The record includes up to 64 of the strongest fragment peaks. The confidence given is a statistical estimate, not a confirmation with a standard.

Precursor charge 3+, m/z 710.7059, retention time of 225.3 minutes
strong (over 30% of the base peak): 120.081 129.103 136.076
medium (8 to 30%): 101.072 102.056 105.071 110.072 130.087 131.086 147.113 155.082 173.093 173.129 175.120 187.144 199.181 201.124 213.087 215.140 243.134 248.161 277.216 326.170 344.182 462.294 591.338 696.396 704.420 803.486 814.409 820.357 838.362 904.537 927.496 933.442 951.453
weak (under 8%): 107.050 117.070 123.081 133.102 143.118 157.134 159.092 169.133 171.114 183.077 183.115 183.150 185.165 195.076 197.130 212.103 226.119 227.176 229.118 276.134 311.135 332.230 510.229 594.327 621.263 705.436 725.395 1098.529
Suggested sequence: EAQGSHLDIFQTVLETITK
Match confidence: 99%
Next best: none
PTMs: none
Formula: C94H152N24O32
Monoisotopic mass: 2129.1004 Da
Explained intensity: 63%
Bonds covered: 10 of 18
Source protein: Endoplasmic reticulum aminopeptidase 2 (ERAP2, Q6P179)
Location: 922-940
Organism: Homo sapiens
Ion assignments: 147.113 = y1 +K, 248.161 = y2 +T, 462.294 = y4 +TI, 591.338 = y5 +E, 704.420 = y6 +L, 803.486 = y7 +V, 904.537 = y8 +T, 838.362 = b8, 951.453 = b9 +I, 1098.529 = b10 +F, 129.103 = y1-H2O, 130.087 = y1-NH3, 183.077 = b2-H2O, 311.135 = b3-H2O, 820.357 = b8-H2O, 933.442 = b9-H2O, 102.056 = a1, 173.093 = a2, 173.129 = internal TV-CO, 183.115 = internal TV-H2O, 187.144 = internal TI-CO, 197.130 = internal TI-H2O, 201.124 = internal TV, 215.140 = internal TI, 229.118 = internal LD, 243.134 = internal LE, 276.134 = internal FQ, 326.170 = internal LET-H2O, 344.182 = internal LET, 101.072 = Imm-Q, 110.072 = Imm-H, 120.081 = Imm-F

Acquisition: The sample was taken from Homo sapiens. Sample conditions: material: peripheral blood mononuclear cells; treatment: inflammatory stimulation plus dexamethasone; extract: cytoplasmic proteins. Fragmented by HCD.